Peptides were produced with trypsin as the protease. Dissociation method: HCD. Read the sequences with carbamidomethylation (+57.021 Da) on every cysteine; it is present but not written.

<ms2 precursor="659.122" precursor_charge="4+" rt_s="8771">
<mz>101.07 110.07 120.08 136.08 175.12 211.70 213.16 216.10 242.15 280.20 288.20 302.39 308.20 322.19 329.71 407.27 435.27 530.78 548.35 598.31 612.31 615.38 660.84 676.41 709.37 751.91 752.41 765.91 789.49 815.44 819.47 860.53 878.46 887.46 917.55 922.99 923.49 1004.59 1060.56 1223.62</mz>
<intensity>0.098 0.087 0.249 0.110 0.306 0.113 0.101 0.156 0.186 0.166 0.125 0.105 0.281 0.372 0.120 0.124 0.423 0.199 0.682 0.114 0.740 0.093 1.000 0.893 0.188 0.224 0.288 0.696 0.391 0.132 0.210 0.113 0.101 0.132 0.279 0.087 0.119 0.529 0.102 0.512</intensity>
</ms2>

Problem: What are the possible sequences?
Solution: VLLHLTMHDYPPLVSGALQLLFR
Confidence: high, 99%

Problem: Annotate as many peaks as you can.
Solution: 101.07 is imm(Q), 110.07 is imm(H), 120.08 is imm(F), 136.08 is imm(Y), 175.12 is y(1), 213.16 is b(2), 216.10 is internal SGA, 242.15 is internal LQ, 308.20 is internal PPL, 322.19 is y(2), 407.27 is internal PPLV, 435.27 is y(3), 530.78 is b(9)²⁺, 548.35 is y(4), 612.31 is b(10)²⁺, 660.84 is b(11)²⁺, 676.41 is y(5), 709.37 is b(12)²⁺, 765.91 is b(13)²⁺, 789.49 is y(6), 815.44 is b(14)²⁺, 860.53 is y(7), 878.46 is b(16)-H2O²⁺, 887.46 is b(16)²⁺, 917.55 is y(8), 922.99 is b(17)²⁺, 923.49 is b(17)²⁺ isotope, 1004.59 is y(9), 1060.56 is b(9), 1223.62 is b(10)

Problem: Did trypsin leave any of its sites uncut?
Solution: Zero.

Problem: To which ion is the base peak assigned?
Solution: m/z 660.84, ion b(11)²⁺, the first 11 residues (VLLHLTMHDYP), charge 2+.